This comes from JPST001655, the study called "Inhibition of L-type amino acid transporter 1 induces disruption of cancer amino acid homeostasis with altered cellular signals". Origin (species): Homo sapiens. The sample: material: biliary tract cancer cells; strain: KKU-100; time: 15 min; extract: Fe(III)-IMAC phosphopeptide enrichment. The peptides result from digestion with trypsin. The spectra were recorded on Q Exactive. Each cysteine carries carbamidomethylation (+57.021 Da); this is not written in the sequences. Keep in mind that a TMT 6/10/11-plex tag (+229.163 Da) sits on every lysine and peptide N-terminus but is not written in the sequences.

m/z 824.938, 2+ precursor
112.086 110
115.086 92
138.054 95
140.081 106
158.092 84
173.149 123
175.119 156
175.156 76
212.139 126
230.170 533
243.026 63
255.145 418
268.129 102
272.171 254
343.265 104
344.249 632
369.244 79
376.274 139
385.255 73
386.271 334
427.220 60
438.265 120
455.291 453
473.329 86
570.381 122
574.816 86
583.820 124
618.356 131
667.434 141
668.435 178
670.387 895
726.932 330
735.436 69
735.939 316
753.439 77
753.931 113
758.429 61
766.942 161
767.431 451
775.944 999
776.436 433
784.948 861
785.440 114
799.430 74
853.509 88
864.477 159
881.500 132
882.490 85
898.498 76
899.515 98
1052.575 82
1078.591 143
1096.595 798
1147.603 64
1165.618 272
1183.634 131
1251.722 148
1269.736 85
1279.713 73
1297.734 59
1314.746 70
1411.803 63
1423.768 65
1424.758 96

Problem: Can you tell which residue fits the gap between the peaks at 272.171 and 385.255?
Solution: The distance between the peaks is 113.084, which fits the residue mass of leucine or isoleucine (L/I), 113.084.

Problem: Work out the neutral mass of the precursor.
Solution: In daltons, 1647.861, from (m/z − 1.00728) × 2.

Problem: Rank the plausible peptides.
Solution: RS(ph)PTVEPSTLPR
Match confidence: very strong
Also possible: none close

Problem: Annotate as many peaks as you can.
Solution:
- immonium R-NH3, 112.086
- y1-NH3, 158.092
- y1, 175.119
- tag ion, 230.170
- y2-NH3, 255.145
- y2, 272.171
- y3, 385.255
- b1, 386.271
- int. PTVE, 427.220
- b2-H3PO4, 455.291
- b9-H3PO4++, 583.820
- y6, 670.387
- precursor-H3PO4++, 775.944
- y7, 799.430
- b6-H3PO4, 881.500
- y8, 898.498
- y10-H2O, 1078.591
- y10, 1096.595
- y11-H3PO4, 1165.618
- b10-H3PO4, 1279.713

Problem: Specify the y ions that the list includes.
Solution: y1, y2, y3, y6, y7, y8 and y10.

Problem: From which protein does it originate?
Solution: Uncharacterized protein KIAA1671 (KIAA1671, Q9BY89), residues 1223 to 1234.

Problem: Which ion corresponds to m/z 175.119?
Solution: Peak at m/z 175.119, assigned y1: the last residue (R), charge 1+.